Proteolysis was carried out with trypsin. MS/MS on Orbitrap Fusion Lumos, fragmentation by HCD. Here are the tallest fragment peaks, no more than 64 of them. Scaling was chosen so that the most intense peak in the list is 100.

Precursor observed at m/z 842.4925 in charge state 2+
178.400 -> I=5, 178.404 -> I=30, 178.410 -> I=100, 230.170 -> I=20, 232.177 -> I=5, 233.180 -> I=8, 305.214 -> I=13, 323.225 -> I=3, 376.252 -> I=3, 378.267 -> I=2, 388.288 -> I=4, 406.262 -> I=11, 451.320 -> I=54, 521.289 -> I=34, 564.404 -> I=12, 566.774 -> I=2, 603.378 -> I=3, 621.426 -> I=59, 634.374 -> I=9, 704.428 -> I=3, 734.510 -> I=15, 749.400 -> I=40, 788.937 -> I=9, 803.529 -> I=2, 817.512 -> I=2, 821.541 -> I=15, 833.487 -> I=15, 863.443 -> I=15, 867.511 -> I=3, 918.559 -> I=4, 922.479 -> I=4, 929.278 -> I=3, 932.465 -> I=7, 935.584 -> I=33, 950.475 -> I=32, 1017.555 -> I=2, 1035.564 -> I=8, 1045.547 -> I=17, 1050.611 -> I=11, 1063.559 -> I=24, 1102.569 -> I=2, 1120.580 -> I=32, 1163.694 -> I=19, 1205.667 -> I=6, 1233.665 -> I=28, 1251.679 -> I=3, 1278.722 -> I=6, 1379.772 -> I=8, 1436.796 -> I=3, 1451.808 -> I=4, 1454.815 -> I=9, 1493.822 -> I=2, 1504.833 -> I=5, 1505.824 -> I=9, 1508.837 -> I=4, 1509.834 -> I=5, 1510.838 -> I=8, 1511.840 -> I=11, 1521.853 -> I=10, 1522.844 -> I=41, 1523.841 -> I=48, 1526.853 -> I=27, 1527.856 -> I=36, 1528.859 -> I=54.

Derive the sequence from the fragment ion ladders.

Neutral mass 1682.970 Da (precursor m/z 842.4925, 2+).

We read the y series from the C-terminus, starting from water plus a proton (19.018):
y1 451.320: +432.302 = K(+304.21)
y2 564.404: +113.084 = L/I
y3 621.426: +57.022 = G
y4 734.510: +113.084 = L/I
y5 821.541: +87.031 = S
y6 935.584: +114.043 = N
y7 1050.611: +115.027 = D
y8 1163.694: +113.083 = L/I
y9 1278.722: +115.028 = D
How far from the last y ion to MH+? 405.26 = T with the terminal +304.21

We read the b series from the N-terminus, starting from a proton (1.007):
b1 406.262: +405.255 = T with the terminal +304.21
b2 521.289: +115.027 = D
b3 634.374: +113.085 = L/I
b4 749.400: +115.026 = D
b5 863.443: +114.043 = N
b6 950.475: +87.032 = S
b7 1063.559: +113.084 = L/I
b8 1120.580: +57.021 = G
b9 1233.665: +113.085 = L/I
Step from the final b ion to the whole peptide (MH+ - H2O): 432.30 = K(+304.21)

The peptide matched here is (+304.21)-TDLDNSIGIK(+304.21); its mass is calculated as 1682.970 Da. The mass differences alone cannot distinguish L from I.

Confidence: almost certain, 99%
Fragment assignments:
305.214 cleaved tag
378.267 a1
406.262 b1
451.320 y1
521.289 b2
564.404 y2
621.426 y3
634.374 b3
734.510 y4
749.400 b4
803.529 y5-H2O
821.541 y5
833.487 p-H2O 2+
863.443 b5
918.559 y6-NH3
922.479 a6
932.465 b6-H2O
935.584 y6
950.475 b6
1035.564 a7
1045.547 b7-H2O
1050.611 y7
1063.559 b7
1102.569 b8-H2O
1120.580 b8
1163.694 y8
1205.667 a9
1233.665 b9
1278.722 y9